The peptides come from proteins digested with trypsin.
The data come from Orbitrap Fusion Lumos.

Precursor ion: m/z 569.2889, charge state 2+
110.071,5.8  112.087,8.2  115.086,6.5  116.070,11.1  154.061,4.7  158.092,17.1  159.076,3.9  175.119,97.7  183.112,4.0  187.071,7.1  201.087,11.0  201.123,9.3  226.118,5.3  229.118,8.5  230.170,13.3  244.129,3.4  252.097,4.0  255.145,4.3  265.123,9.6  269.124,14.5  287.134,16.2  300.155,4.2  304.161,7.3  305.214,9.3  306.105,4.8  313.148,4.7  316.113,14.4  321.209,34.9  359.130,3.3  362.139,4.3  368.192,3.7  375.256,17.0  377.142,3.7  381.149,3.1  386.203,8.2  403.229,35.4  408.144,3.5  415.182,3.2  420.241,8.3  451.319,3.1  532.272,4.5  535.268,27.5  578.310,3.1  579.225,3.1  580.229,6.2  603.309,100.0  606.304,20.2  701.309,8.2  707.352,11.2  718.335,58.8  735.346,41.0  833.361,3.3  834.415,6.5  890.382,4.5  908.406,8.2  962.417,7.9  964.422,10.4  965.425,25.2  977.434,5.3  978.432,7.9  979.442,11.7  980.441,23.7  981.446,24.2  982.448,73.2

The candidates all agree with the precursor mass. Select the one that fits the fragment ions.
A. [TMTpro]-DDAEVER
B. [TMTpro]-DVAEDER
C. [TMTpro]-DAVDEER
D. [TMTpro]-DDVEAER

The answer is A, [TMTpro]-DDAEVER.

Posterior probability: 0.99
Ion assignments: {"immonium R-NH3": 112.087, "y1-NH3": 158.092, "internal DA-CO": 159.076, "y1": 175.119, "internal DA": 187.071, "internal AE": 201.087, "internal EV-CO": 201.123, "internal EV": 229.118, "y2-NH3": 287.134, "internal AEV": 300.155, "y2": 304.161, "cleaved tag": 305.214, "internal DAE": 316.113, "y3-NH3": 386.203, "y3": 403.229, "internal DAEV": 415.182, "b1": 420.241, "y4": 532.272, "b2": 535.268, "a3": 578.310, "y5": 603.309, "b3": 606.304, "y6-NH3": 701.309, "a4": 707.352, "y6": 718.335, "b4": 735.346, "b5": 834.415}